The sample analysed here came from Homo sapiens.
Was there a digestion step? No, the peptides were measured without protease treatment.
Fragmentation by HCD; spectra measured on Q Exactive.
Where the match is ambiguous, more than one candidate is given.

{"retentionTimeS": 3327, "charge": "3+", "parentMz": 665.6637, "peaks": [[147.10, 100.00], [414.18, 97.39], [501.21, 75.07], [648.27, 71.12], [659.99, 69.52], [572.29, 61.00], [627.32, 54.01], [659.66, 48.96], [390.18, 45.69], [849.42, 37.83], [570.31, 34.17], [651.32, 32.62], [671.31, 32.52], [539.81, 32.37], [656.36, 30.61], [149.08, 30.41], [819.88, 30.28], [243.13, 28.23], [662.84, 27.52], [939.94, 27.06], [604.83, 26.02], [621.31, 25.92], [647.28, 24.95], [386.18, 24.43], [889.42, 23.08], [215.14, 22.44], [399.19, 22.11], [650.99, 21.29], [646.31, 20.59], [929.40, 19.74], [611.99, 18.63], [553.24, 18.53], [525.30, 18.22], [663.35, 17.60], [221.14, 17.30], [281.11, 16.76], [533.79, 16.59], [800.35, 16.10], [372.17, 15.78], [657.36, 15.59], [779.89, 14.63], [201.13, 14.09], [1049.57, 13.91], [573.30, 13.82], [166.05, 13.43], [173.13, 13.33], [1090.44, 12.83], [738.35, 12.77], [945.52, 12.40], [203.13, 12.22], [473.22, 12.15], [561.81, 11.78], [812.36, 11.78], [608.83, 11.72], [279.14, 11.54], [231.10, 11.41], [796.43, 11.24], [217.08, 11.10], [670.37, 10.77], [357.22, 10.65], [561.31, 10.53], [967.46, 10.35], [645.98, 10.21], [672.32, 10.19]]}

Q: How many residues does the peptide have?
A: Residues: 15.

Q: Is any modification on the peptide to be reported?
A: The answer is no.

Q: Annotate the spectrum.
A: a2+ 173.13, b2+ 201.13, y2+ 281.11, b3+ 357.22, b8++ 533.79, precursor-H2O+++ 659.66, precursor-NH3+++ 659.99, b10++ 662.84, y5+ 671.31, y11++ 738.35, b12++ 779.89, b6+ 796.43, y6+ 800.35, y12++ 819.88, b13-NH3++ 849.42, y13-NH3++ 889.42, y7+ 929.40, y14-NH3++ 939.94

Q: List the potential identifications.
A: VTRYIYNREEYARFD
Certainty: almost certain, 99%

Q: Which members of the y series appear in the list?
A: y2, y5, y6, y7, y11 and y12.

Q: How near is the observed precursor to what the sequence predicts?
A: The calculated m/z comes out at 665.6622, for an error of +2.3 ppm.

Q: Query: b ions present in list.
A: b2, b3, b6, b8, b10 and b12.

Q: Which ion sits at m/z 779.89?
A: m/z 779.89 is due to b12++, that is, the first 12 residues (VTRYIYNREEYA), charge 2+.